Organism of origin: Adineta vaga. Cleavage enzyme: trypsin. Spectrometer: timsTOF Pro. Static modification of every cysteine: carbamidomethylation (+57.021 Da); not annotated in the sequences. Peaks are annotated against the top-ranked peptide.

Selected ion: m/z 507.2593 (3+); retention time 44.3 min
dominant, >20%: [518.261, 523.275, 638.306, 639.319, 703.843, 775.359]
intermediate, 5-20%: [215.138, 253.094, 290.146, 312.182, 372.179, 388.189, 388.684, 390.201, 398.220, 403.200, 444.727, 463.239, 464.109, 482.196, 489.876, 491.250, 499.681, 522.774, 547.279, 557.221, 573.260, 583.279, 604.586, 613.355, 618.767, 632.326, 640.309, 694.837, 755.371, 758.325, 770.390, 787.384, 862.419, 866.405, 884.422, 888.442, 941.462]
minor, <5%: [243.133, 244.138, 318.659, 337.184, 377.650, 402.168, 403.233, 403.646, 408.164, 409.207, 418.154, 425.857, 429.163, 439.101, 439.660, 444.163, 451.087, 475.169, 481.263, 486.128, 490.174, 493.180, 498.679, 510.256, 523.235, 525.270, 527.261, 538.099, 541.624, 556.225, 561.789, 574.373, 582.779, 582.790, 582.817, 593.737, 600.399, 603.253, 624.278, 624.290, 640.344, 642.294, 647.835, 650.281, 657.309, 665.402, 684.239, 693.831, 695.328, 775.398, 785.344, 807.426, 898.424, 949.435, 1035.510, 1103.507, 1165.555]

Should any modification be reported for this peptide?
No reportable modification.

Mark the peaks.
523.275 (y4), 639.319 (y10++), 775.359 (y6), 703.843 (y11++), 638.306 (y5), 518.261 (y8++), 444.727 (y7++), 888.442 (y7), 388.189 (y6++), 694.837 (y11-H2O++), 390.201 (int. LEF), 253.094 (int. HD), 758.325 (y6-NH3), 398.220 (int. FLH), 215.138 (a2), 632.326 (b5), 312.182 (y2), 372.179 (int. ELE), 243.133 (b2), 1035.510 (y8), 695.328 (y11-NH3++), 582.779 (y9++), 527.261 (int. EFLH)

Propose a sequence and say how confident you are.
IELEFLHDPNHR (very high)

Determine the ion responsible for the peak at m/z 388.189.
m/z 388.189 represents y6++, namely the last 6 residues (HDPNHR), charge 2+.

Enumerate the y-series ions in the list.
y2, y4, y5, y6, y7, y8, y9, y10 and y11.

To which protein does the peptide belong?
Uncharacterized protein (JYZ213_LOCUS11605, A0A814AX90, Adineta steineri), residues 1849 to 1860; the same sequence is also encoded elsewhere (other genes: 9).